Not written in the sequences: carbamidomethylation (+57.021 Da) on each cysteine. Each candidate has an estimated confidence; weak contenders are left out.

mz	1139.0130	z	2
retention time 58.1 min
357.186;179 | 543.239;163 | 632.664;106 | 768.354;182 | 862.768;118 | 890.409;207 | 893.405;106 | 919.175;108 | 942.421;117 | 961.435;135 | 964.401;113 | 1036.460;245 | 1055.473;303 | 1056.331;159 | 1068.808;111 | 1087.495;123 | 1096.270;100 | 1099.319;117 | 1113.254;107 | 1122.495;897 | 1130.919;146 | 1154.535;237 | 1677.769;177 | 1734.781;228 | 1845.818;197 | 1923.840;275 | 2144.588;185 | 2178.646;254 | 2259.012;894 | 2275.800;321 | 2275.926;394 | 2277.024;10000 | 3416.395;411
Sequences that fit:
1. NELGEGPASEAVSFNTESADPR	90%
Mods: none | Elemental formula: C94H145N27O39 | Calculated monoisotopic mass: 2276.0193 Da | Share of listed intensity explained: 67% | Cleavages seen: 6 of 21 | Observed mass: 2276.011 Da
Assignments: 1036.46 y9; 1677.77 y16; 1734.78 y17; 543.24 b5; 768.35 b8; 1055.47 b11; 1154.54 b12; 1845.82 y18-18; 2277.02 precursor

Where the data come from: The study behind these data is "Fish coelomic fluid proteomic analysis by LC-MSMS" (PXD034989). The peptides come from proteins digested with trypsin. Spectra from timsTOF Pro.